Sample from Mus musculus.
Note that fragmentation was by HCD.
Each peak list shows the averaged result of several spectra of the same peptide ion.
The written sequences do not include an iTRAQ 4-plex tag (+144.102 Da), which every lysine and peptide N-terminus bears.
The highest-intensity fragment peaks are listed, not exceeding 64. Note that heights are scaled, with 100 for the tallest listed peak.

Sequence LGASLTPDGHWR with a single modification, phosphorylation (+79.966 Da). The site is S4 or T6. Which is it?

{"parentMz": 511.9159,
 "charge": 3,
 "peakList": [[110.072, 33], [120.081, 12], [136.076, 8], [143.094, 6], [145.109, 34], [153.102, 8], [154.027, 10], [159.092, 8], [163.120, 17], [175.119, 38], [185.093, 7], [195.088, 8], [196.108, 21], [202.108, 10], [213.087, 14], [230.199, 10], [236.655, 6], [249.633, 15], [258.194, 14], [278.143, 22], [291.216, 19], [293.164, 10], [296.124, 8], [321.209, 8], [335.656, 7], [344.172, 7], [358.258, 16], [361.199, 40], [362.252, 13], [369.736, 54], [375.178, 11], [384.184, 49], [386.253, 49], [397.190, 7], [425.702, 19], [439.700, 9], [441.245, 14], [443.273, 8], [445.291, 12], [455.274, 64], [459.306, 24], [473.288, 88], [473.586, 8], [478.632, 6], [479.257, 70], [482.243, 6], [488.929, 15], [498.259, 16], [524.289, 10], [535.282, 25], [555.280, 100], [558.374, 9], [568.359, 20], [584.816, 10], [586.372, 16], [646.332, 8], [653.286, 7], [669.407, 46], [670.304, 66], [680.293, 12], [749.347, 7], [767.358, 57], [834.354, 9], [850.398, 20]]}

LGASLT(ph)PDGHWR, modified at T6. b4+ at 473.288 and b5+ at 586.372 can be matched with the modification on T6, but not with it on S4.

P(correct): 0.99
Interpreted peaks:
y4+	555.28
b4+	473.29
parent-H3PO4+++	479.26
y5+	670.30
b4-H2O+	455.27
b3+	386.25
y6++	384.18
b6-H3PO4+	669.41
y2+	361.20
y1+	175.12
whole tag	145.11
immonium H	110.07
y4++	278.14
b5-H2O+	568.36
y7-H3PO4+	850.40
y7-H3PO4++	425.70
b5+	586.37
a3+	358.26
y3+	498.26
y3++	249.63
internal PD	213.09
b1+	258.19
a4+	445.29
y6-H2O++	375.18
a1+	230.20
a5+	558.37
immonium W	159.09
internal GH	195.09
y5-NH3+	653.29
internal PD-CO	185.09
y5++	335.66
y2-NH3+	344.17
y8-H3PO4++	482.24